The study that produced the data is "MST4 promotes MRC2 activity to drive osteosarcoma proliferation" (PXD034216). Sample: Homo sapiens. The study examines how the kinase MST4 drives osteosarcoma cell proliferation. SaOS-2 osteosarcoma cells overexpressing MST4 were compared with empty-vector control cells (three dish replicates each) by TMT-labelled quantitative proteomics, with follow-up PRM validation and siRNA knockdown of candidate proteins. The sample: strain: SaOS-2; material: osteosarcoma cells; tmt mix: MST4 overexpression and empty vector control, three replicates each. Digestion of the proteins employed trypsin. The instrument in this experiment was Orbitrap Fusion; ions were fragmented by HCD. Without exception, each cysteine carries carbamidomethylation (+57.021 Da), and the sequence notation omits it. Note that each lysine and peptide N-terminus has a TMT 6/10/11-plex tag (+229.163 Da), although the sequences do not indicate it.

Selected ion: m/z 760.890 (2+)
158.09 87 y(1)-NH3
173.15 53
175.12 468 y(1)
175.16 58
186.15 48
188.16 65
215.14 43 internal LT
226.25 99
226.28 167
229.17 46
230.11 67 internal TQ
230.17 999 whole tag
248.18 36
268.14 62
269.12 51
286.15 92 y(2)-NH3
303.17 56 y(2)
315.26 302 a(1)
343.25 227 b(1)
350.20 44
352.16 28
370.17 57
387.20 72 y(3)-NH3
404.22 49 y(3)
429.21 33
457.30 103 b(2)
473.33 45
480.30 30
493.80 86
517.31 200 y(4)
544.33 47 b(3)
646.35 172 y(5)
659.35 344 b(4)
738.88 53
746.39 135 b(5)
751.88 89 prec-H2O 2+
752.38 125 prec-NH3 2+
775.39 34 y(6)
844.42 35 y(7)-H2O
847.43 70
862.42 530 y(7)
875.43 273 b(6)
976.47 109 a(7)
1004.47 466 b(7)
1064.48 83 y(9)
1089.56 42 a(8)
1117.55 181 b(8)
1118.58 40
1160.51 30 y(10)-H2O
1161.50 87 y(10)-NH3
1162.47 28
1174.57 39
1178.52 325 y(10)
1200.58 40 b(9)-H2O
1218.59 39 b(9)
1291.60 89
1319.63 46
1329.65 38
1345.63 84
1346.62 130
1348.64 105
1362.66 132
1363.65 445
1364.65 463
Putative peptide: INSDSEELTQR
Reliability: confident, 99%
Modified residues: only the fixed ones; Formula: C59[13C]4H106N17[15N]O25; Monoisotopic mass: 1519.7681 Da; Bond coverage: 10 of 10; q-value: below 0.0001; Protein: Utrophin (UTRN, P46939); Protein's organism: Homo sapiens; Neutral mass: 1519.765 Da; Order not shown by the fragments: none